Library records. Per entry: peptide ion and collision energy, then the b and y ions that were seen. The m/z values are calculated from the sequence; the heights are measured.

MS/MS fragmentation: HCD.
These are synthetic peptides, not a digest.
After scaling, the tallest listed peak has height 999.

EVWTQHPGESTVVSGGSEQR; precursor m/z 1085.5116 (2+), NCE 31
mz:1389.6605 ab:999 [y(14)],
mz:781.3628 ab:235 [b(6)],
mz:819.3955 ab:125 [y(8)],
mz:303.1775 ab:123 [y(2)],
mz:1106.5437 ab:122 [y(11)],
mz:971.4561 ab:121 [y(18)²⁺],
mz:720.3271 ab:112 [y(7)],
mz:1526.7194 ab:109 [y(15)],
mz:878.4155 ab:103 [b(7)],
mz:878.4164 ab:103 [y(17)²⁺],
mz:695.3339 ab:91 [y(14)²⁺],
mz:516.2453 ab:86 [b(4)],
mz:1292.6077 ab:84 [y(13)],
mz:763.8633 ab:80 [y(15)²⁺],
mz:644.3038 ab:74 [b(5)],
mz:175.1190 ab:66 [y(1)],
mz:415.1976 ab:61 [b(3)],
mz:633.2951 ab:50 [y(6)],
mz:1064.4796 ab:44 [b(9)],
mz:229.1183 ab:43 [b(2)]

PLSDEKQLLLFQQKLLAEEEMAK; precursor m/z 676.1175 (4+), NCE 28
mz:831.1086 ab:999 [y(21)³⁺],
mz:839.4476 ab:676 [y(14)²⁺],
mz:782.9056 ab:643 [y(13)²⁺],
mz:895.9897 ab:481 [y(15)²⁺],
mz:211.1441 ab:447 [b(2)],
mz:670.3406 ab:415 [b(6)],
mz:807.3553 ab:391 [y(7)],
mz:920.4393 ab:362 [y(8)],
mz:512.7873 ab:361 [b(9)²⁺],
mz:456.2453 ab:347 [b(8)²⁺],
mz:868.8033 ab:342 [y(22)³⁺],
mz:952.5317 ab:261 [y(16)²⁺],
mz:569.3293 ab:209 [b(10)²⁺],
mz:413.2031 ab:195 [b(4)],
mz:1033.5234 ab:186 [y(9)],
mz:763.7556 ab:184 [y(19)³⁺],
mz:736.3182 ab:165 [y(6)],
mz:632.3715 ab:159 [b(16)³⁺],
mz:542.2457 ab:155 [b(5)],
mz:709.3714 ab:151 [y(12)²⁺],
mz:594.6769 ab:148 [b(15)³⁺],
mz:1024.5674 ab:133 [b(9)],
mz:645.3421 ab:131 [y(11)²⁺],
mz:399.7032 ab:122 [b(7)²⁺],
mz:147.1128 ab:120 [y(1)],
mz:770.9221 ab:111 [b(13)²⁺],
mz:798.3992 ab:110 [b(7)],
mz:911.4833 ab:107 [b(8)],
mz:891.5117 ab:105 [b(15)²⁺],
mz:1016.5610 ab:94 [y(17)²⁺],
mz:607.2756 ab:90 [y(5)],
mz:298.1761 ab:81 [b(3)],
mz:642.8635 ab:81 [b(11)²⁺],
mz:218.1499 ab:80 [y(2)],
mz:706.8928 ab:64 [b(12)²⁺],
mz:478.2330 ab:64 [y(4)],
mz:349.1904 ab:58 [y(3)],
mz:404.1813 ab:52 [y(7)²⁺],
mz:581.3128 ab:41 [y(10)²⁺],
mz:522.2728 ab:34 [y(13)³⁺]

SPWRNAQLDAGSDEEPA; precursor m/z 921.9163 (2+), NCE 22
mz:187.1077 ab:999 [y(2)],
mz:1656.7249 ab:477 [b(15)],
mz:828.8661 ab:326 [b(15)²⁺],
mz:1658.7405 ab:145 [y(15)],
mz:829.8739 ab:139 [y(15)²⁺],
mz:1068.5221 ab:135 [b(9)],
mz:953.4952 ab:123 [b(8)],
mz:840.4111 ab:121 [b(7)],
mz:764.3448 ab:115 [b(14)²⁺],
mz:1139.5592 ab:89 [b(10)],
mz:1527.6823 ab:71 [b(14)],
mz:699.8235 ab:63 [b(13)²⁺],
mz:712.3525 ab:61 [b(6)],
mz:1398.6396 ab:42 [b(13)],
mz:1283.6127 ab:39 [b(12)],
mz:316.1503 ab:39 [y(3)],
mz:775.3104 ab:36 [y(8)],
mz:878.4003 ab:34 [y(16)²⁺],
mz:1196.5807 ab:30 [b(11)],
mz:877.3925 ab:28 [b(16)²⁺],
mz:527.2725 ab:20 [b(4)],
mz:1003.4214 ab:20 [y(10)],
mz:890.3374 ab:17 [y(9)],
mz:736.8342 ab:15 [y(14)²⁺],
mz:1472.6611 ab:14 [y(14)],
mz:445.1929 ab:13 [y(4)]

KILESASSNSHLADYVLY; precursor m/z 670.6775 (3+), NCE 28
mz:858.4336 ab:999 [b(16)²⁺],
mz:808.8994 ab:971 [b(15)²⁺],
mz:182.0812 ab:696 [y(1)],
mz:727.3677 ab:543 [b(14)²⁺],
mz:295.1652 ab:334 [y(2)],
mz:914.9756 ab:307 [b(17)²⁺],
mz:634.3357 ab:99 [b(12)²⁺],
mz:669.8542 ab:97 [b(13)²⁺],
mz:577.7936 ab:70 [b(11)²⁺],
mz:484.3130 ab:24 [b(4)],
mz:242.1863 ab:22 [b(2)],
mz:557.2970 ab:14 [y(4)],
mz:355.2704 ab:12 [b(3)]